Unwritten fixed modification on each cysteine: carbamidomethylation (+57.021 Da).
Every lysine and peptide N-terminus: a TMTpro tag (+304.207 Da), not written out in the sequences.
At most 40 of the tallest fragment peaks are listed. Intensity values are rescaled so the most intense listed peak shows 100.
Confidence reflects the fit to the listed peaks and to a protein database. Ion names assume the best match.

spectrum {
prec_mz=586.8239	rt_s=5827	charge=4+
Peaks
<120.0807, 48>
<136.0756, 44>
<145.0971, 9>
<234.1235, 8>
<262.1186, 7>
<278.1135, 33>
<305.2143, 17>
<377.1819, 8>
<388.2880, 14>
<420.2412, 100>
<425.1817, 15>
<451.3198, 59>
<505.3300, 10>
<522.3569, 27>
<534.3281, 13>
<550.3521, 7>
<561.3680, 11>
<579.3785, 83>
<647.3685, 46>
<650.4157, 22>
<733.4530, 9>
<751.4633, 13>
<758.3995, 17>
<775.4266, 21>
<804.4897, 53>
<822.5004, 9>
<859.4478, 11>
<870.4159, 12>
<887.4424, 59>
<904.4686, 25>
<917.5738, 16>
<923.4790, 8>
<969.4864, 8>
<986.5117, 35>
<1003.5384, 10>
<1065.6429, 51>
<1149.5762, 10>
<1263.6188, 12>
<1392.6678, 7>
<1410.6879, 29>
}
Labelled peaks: no ion series assigned
Top hit: no peptide assigned

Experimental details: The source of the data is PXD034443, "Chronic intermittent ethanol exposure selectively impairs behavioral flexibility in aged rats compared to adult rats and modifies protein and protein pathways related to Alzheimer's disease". Species sampled: Rattus norvegicus. Conditions of this sample: material: hippocampus; time: aged (70 weeks old at start); tmt mix: ethanol gavage and water gavage rats; fraction: 11. Protein digestion was performed with trypsin. Data were collected on Q Exactive HF.